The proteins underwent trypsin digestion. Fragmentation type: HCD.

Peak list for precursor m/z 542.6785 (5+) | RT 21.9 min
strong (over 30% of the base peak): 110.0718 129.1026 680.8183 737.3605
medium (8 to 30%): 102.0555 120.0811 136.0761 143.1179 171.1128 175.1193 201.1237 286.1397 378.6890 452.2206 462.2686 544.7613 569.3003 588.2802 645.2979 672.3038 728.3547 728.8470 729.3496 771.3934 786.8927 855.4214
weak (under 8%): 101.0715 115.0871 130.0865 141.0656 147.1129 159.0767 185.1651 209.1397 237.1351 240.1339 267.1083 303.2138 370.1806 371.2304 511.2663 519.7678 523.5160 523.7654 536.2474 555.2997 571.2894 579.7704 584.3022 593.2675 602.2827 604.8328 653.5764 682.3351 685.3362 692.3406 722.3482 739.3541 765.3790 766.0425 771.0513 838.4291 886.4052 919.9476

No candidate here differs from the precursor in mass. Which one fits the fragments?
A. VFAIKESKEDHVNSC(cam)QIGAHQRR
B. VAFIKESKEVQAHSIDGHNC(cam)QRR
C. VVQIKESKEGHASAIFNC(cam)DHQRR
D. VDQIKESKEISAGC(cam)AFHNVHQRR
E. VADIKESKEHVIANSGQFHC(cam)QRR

Selected: E, VADIKESKEHVIANSGQFHC(cam)QRR. Totals of matched b and y ions: 1 for A, 2 for B, 1 for C, 1 for D and 17 for E.

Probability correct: 99%
What each peak is: y1 (175.1193); y5^2 (378.6890); y6^2 (452.2206); y8^2 (544.7613); y9^2 (588.2802); y10^2 (645.2979); y11^2 (680.8183); y12^2 (737.3605); y13^2 (786.8927); y14^2 (855.4214); y15^2 (919.9476); y17^3 (685.3362); y18^3 (728.3547); y19^3 (771.0513); b2 (171.1128); b3 (286.1397); b10^2 (569.3003); y4-NH3 (602.2827); y5-NH3^2 (370.1806); y6-NH3 (886.4052); y8-NH3^2 (536.2474); y9-NH3^2 (579.7704); y11-NH3^2 (672.3038); y12-NH3^2 (728.8470); a2 (143.1179); int(HV-CO) (209.1397); int(HV) (237.1351); int(EH) (267.1083); int(IKE) (371.2304); immonium Q (101.0715); immonium E (102.0555); immonium H (110.0718); immonium F (120.0811); y12-NH3^2 isotope (729.3496)